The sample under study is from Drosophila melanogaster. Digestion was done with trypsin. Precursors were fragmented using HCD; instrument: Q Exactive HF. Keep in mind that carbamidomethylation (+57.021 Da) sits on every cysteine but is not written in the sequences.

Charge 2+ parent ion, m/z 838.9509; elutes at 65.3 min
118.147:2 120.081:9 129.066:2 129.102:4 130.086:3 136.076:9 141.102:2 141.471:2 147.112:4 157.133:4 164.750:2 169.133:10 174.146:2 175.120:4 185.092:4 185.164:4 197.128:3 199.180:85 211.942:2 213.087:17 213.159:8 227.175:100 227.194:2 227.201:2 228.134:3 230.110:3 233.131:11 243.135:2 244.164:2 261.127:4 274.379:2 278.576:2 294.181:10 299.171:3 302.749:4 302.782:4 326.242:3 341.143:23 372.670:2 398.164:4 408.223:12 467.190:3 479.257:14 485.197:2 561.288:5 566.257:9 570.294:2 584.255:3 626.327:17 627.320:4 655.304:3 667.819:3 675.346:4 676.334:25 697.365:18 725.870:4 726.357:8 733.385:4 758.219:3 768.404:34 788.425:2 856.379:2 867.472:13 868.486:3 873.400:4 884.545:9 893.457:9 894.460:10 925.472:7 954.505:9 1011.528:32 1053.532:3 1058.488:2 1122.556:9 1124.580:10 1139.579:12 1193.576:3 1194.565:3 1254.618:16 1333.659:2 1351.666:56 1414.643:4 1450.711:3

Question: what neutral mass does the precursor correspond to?
Multiplying (m/z − 1.00728) by 2 gives a neutral mass of 1675.887 Da.

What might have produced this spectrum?
IIVPDQGSVAAFANFK
Confidence in the match: 0.99

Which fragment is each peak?
ion	m/z
b2+	227.175
a2+	199.180
y13+	1351.666
y7+	768.404
y10+	1011.528
y13++	676.334
PDQ internal	341.143
y6+	697.365
y5+	626.327
PD internal	213.087
y12+	1254.618
y4+	479.257
y8+	867.472
y3+	408.223
y11+	1139.579
VP-CO internal	169.133
y2+	294.181
y9+	954.505
Imm-F	120.081
y11-NH3+	1122.556
IV internal	213.159
y11-H2O++	561.288
y1-H2O+	129.102
PDQG internal	398.164
y1+	147.112
y14++	725.870
IV-CO internal	185.164
PD-CO internal	185.092
y13-NH3++	667.819
b3+	326.242
y1-NH3+	130.086
VP internal	197.128
y14+	1450.711
y11++	570.294
PDQGS internal	485.197
y13-H2O+	1333.659

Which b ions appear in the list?
b2 and b3.

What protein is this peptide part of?
dihydrolipoyllysine-residue acetyltransferase (Dlat, Q9VM14), residues 154 to 169.